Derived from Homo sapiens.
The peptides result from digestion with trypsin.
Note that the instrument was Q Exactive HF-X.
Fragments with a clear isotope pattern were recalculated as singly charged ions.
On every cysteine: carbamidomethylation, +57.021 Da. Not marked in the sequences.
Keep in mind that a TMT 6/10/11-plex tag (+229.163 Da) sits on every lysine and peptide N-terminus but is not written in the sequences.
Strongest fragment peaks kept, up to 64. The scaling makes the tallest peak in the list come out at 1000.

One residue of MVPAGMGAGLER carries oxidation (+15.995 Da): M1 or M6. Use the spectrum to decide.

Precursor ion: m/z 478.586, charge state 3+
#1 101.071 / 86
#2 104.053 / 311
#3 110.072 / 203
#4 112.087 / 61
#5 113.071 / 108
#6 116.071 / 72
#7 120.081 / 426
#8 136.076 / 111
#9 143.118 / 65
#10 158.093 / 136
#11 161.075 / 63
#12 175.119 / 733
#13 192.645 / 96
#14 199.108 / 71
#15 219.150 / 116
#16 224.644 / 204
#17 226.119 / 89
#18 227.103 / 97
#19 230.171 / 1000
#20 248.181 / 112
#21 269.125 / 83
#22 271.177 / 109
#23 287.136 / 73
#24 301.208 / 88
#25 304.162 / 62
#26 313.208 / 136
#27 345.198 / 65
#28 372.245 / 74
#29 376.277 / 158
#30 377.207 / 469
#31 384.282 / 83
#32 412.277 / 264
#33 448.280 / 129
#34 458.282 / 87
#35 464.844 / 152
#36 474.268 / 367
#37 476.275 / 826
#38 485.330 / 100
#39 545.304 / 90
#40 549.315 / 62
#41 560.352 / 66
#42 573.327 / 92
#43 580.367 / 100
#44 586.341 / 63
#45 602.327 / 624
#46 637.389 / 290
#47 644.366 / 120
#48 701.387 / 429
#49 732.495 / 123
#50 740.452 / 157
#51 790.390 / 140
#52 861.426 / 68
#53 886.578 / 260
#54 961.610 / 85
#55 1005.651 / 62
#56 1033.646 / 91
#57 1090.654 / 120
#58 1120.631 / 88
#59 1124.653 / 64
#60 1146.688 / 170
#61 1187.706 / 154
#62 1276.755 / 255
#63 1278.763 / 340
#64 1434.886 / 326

Placement on M1 fits b1 at 377.207, b2 at 476.275 and b5 at 701.387; placement on M6 does not. The site is M1, that is, M[+15.9949]VPAGMGAGLER.

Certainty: 99%
Peaks accounted for: 175.12 = y1 +R, 304.16 = y2 +E, 474.27 = y4 +GL, 545.30 = y5 +A, 602.33 = y6 +G, 790.39 = y8 +GM, 861.43 = y9 +A, 377.21 = b1 +M[+15.9949], 476.28 = b2 +V, 573.33 = b3 +P, 644.37 = b4 +A, 701.39 = b5 +G, 158.09 = y1-17, 287.14 = y2-17, 412.28 = b2-64, 580.37 = b4-64, 637.39 = b5-64, 448.28 = a2, 226.12 = internal PAG, 104.05 = immonium M, 112.09 = immonium R-17, 230.17 = cleaved tag